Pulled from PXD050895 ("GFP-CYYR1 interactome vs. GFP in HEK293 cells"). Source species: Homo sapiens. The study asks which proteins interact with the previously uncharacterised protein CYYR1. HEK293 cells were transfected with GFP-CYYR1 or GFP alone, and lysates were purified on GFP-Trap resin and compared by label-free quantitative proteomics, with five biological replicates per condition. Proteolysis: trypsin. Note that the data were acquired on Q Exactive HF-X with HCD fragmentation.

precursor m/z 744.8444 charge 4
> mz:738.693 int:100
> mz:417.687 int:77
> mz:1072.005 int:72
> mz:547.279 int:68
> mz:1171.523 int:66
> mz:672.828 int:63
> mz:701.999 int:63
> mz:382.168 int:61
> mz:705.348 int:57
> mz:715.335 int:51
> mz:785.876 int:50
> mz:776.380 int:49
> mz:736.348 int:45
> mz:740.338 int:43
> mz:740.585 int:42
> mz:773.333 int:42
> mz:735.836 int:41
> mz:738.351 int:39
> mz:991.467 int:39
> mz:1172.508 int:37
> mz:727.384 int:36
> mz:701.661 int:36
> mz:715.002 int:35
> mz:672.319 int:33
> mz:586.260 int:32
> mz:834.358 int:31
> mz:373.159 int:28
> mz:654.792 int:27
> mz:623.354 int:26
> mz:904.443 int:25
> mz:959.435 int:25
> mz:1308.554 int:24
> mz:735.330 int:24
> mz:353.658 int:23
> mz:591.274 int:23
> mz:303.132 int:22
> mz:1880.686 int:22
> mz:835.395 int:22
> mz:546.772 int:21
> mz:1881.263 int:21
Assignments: y7+ 773.333, y9+ +SV 959.435, y11+ +PD 1171.523, y11++ 586.260, y12+ +H 1308.554, y12++ 654.792, y20++ 1072.005, y20+++ 715.002, y21+++ +A 738.693, b6++ 303.132, b7++ +T 353.658, b8++ +G 382.168, b9+ +A 834.358, b9++ 417.687, b12+++ +PDA 373.159, b22+++ 735.330, precursor-H2O++++ 740.338, precursor-NH3++++ 740.585, y20+++ iso1 715.335
Leading candidate: HGAVCHTGAPDATLHTVHPDSVSSSYSSR (prob. 90%)
Error: -3.2 ppm | Intensity explained: 50% | Cleavages seen: 9 of 28 | Organism: Homo sapiens